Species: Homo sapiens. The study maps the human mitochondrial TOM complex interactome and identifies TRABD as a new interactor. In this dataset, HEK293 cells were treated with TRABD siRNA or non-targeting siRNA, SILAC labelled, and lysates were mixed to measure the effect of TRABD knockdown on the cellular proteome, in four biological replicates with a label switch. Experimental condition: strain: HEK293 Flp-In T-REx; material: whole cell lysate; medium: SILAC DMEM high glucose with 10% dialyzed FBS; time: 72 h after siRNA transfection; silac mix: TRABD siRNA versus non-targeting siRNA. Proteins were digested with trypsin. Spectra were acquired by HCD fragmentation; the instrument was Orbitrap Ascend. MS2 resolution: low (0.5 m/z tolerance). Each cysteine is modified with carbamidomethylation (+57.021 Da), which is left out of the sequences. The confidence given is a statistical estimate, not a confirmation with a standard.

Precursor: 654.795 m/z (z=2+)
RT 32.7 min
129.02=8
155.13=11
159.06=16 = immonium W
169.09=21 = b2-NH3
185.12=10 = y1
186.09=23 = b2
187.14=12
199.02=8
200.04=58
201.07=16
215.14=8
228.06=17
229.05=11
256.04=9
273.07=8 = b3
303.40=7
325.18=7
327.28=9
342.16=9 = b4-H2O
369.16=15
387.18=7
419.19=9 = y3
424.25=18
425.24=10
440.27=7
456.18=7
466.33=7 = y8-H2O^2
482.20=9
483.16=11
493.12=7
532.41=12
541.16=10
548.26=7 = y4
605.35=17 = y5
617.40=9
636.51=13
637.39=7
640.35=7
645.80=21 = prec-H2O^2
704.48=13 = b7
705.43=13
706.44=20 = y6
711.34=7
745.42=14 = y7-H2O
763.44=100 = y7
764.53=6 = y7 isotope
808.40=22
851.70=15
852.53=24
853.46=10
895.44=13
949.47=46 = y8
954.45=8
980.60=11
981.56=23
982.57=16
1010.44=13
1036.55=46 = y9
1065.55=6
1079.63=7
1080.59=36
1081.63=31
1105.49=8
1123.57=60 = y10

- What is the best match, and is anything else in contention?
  {"GQSSWGTGESFR[Label:13C(6)15N(4)]": "99%"}

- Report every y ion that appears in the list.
  y1, y3, y4, y5, y6, y7, y8, y9 and y10.

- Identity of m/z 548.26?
  m/z 548.26 is identified as y4, representing the last 4 residues (ESFR), charge 1+.

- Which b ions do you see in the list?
  b2, b3 and b7.

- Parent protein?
  Lamin-B2 (LMNB2, Q03252), residues 550 to 561.